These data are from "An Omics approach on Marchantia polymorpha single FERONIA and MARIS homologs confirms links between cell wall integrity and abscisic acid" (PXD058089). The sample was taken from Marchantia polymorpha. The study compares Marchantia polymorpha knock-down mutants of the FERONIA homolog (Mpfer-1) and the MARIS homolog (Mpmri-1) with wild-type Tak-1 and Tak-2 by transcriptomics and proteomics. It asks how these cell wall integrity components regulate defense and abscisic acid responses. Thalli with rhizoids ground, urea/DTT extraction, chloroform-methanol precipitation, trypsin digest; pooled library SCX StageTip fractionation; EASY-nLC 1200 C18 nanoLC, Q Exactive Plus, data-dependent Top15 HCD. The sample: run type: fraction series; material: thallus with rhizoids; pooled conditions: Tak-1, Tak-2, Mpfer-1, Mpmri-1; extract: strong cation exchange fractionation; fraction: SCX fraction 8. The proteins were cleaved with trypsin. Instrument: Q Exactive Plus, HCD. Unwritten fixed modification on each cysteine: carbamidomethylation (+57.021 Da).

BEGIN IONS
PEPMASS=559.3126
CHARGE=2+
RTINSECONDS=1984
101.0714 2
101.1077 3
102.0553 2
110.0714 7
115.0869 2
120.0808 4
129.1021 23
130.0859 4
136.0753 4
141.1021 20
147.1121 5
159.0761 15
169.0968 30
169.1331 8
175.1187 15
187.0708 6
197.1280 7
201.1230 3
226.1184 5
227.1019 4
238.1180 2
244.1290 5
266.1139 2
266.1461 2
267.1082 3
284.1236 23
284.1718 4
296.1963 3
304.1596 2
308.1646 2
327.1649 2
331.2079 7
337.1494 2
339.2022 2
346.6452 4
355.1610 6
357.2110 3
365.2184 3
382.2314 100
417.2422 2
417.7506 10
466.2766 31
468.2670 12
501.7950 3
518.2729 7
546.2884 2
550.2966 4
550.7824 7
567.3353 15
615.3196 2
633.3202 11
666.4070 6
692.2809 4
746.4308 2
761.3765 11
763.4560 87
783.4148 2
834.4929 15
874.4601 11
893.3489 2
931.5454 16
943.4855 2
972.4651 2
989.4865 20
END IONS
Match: DAPAPVVHGVR - very likely, 90%
PTMs: none
Elemental formula: C49H80N16O14
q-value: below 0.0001
Stretches of unproven order: G9-V10
Fragment annotation:
imm H 110.0714
int AP-CO 141.1021
a2 159.0761
int AP 169.0968
int PV-CO 169.1331
y1 175.1187
b2 187.0708
int PV 197.1280
b3-H2O 266.1139
b3 284.1236
y5^2 284.1718
int PVV 296.1963
a4 327.1649
y3 331.2079
b4-H2O 337.1494
b4 355.1610
int PAPV 365.2184
y7^2 382.2314
y8^2 417.7506
y9^2 466.2766
y4 468.2670
y10^2 501.7950
y5 567.3353
y6 666.4070
y7-NH3 746.4308
y7 763.4560
y8 834.4929
y9 931.5454